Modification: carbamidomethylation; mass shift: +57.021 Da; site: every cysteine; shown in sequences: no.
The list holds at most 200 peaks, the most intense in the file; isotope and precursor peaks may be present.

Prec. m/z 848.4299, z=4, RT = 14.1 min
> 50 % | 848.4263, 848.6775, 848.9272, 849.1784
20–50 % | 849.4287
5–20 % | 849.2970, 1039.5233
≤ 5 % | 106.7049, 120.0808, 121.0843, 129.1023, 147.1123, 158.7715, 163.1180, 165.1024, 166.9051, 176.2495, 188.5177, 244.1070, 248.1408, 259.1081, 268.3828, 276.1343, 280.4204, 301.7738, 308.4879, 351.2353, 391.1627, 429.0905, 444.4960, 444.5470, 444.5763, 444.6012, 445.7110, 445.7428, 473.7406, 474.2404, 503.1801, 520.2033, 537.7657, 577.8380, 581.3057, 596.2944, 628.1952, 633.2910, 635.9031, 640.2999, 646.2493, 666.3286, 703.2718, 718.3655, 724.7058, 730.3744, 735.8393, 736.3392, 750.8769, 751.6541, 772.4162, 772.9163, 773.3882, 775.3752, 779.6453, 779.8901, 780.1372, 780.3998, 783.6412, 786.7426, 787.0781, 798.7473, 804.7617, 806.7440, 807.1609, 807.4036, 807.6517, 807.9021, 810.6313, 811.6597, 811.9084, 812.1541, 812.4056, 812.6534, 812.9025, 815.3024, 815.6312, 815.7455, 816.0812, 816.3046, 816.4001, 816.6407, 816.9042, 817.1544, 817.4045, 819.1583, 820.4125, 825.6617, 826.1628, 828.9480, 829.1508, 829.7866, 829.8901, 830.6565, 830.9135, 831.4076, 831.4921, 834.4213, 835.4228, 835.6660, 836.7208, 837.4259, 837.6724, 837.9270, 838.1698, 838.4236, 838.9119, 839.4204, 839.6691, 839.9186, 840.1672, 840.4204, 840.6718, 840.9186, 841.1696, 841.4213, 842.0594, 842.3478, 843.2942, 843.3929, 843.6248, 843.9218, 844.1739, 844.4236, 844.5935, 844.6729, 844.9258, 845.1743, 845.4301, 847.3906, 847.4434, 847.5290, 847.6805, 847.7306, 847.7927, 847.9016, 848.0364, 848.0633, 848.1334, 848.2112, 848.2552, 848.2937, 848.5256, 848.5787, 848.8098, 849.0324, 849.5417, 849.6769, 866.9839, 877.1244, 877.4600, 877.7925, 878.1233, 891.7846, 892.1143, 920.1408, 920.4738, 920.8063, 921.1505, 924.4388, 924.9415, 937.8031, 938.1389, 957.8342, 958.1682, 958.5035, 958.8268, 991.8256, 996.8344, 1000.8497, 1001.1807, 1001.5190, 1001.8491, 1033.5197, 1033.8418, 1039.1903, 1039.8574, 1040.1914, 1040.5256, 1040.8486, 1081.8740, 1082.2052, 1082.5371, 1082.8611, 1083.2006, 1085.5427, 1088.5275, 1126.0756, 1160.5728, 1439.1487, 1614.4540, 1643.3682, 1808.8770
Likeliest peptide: FQDELESGKRPKKPGQSFQEQVEHYRDK
ID confidence: almost certain, 99%
Modified residues: none; Molecular formula: C148H228N44O48; Calculated monoisotopic mass: 3389.6753 Da; Precursor error: +4.5 ppm; Backbone bonds with an ion: 14 of 27; Protein match: U2 snRNP-associated SURP motif-containing protein (U2SURP, O15042); Position in protein: 854-881; Measured neutral mass: 3389.690 Da; Residues whose order the peaks leave open: S7-K13, P14-F18, Q19-E20, V22-E23, R26-D27
Peak annotations: 147.1123 (y1); 581.3057 (y4); 718.3655 (y5); 473.7406 (y7^2); 537.7657 (y8^2); 666.3286 (y10^2); 444.5470 (y10^3); 924.4388 (y15^2); 877.1244 (y22^3); 920.1408 (y23^3); 957.8342 (y24^3); 1000.8497 (y25^3); 1039.1903 (y26^3); 779.6453 (y26^4); 1081.8740 (y27^3); 811.6597 (y27^4); 276.1343 (b2); 391.1627 (b3); 520.2033 (b4); 633.2910 (b5); 772.4162 (b13^2); 815.7455 (b21^3); 891.7846 (b23^3); 991.8256 (b25^3); 1082.2052 (b27^3); 129.1023 (y1-18); 259.1081 (b2-17); 503.1801 (b4-17); 1085.5427 (b19-18^2); 248.1408 (a2); 843.9218 (prec-18^4); 844.1739 (prec-17^4); 848.4263 (prec^4); 120.0808 (imm. F); 121.0843 (imm. F M+1); 474.2404 (y7^2 M+1); 772.9163 (b13^2 M+1); 779.8901 (y26^4 M+1); 780.1372 (y26^4 M+2); 811.9084 (y27^4 M+1); 812.1541 (y27^4 M+2); 812.4056 (y27^4 M+3); 816.0812 (b21^3 M+1); 844.4236 (prec-17^4 M+1); 844.6729 (prec-17^4 M+2); 844.9258 (prec-17^4 M+3); 848.6775 (prec^4 M+1); 848.9272 (prec^4 M+2); 849.1784 (prec^4 M+3); 877.4600 (y22^3 M+1); 877.7925 (y22^3 M+2); 878.1233 (y22^3 M+3); 892.1143 (b23^3 M+1); 920.4738 (y23^3 M+1); 920.8063 (y23^3 M+2); 924.9415 (y15^2 M+1); 958.1682 (y24^3 M+1); 958.5035 (y24^3 M+2); 1001.1807 (y25^3 M+1); 1001.5190 (y25^3 M+2); 1001.8491 (y25^3 M+3); 1039.5233 (y26^3 M+1); 1039.8574 (y26^3 M+2); 1040.1914 (y26^3 M+3); 1082.5371 (b27^3 M+1)

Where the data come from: The biological material was derived from Homo sapiens. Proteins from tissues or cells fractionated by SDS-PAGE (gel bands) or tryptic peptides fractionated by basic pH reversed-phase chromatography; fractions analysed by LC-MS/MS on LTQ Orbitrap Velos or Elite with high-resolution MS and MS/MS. The sample: clinical group: histologically normal; time: fetal; material: ovary; extract: basic reversed-phase peptide fractionation; method: basic reversed-phase fractionation, LTQ Orbitrap Velos; fraction: 03. Enzymatic digestion was performed using trypsin. Fragmentation method: HCD.